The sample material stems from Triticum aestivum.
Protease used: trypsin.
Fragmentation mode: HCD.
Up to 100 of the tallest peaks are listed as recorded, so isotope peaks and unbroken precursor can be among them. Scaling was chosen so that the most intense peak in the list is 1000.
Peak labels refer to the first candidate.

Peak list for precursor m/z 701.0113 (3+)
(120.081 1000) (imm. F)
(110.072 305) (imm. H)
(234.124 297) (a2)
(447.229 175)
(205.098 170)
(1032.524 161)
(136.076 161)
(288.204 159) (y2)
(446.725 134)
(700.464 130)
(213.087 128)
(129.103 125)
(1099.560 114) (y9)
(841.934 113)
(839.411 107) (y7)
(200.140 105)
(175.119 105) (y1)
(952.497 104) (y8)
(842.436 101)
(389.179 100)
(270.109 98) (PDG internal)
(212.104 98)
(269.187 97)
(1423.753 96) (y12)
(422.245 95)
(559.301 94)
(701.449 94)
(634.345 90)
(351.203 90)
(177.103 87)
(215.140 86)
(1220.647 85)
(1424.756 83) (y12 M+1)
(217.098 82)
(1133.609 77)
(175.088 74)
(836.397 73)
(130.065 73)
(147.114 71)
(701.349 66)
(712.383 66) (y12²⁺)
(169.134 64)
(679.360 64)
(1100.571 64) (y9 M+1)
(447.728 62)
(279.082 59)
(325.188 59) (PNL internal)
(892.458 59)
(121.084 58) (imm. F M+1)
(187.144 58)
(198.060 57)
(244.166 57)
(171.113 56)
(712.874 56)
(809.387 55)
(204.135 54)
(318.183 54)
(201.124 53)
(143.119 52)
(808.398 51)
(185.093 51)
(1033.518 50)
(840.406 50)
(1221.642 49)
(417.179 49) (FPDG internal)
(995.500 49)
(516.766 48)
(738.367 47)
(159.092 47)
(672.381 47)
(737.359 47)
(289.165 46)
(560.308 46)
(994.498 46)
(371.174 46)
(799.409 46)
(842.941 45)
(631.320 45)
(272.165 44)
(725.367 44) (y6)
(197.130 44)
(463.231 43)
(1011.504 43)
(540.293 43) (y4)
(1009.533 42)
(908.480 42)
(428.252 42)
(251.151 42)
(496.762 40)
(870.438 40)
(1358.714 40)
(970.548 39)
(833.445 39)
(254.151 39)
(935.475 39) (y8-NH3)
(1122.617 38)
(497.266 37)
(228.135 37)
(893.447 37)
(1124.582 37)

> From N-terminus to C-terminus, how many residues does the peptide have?
Residue count: 18.

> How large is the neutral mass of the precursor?
2100.012 Da; that is (m/z − 1.00728) times 3.

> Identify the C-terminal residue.
Residue: arginine (R).

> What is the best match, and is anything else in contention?
NFPDGFPNLFINNAHDIR - 0.99

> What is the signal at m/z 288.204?
Identity of m/z 288.204: y2 - the last 2 residues (IR), charge 1+.

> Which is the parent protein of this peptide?
ribose-phosphate diphosphokinase (A0A3B6NTZ2), residues 139 to 156; the same sequence is also encoded elsewhere (other genes: 3).

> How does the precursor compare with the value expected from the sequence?
Expected m/z 701.0132; deviation -2.7 ppm.

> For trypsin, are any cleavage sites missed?
None present.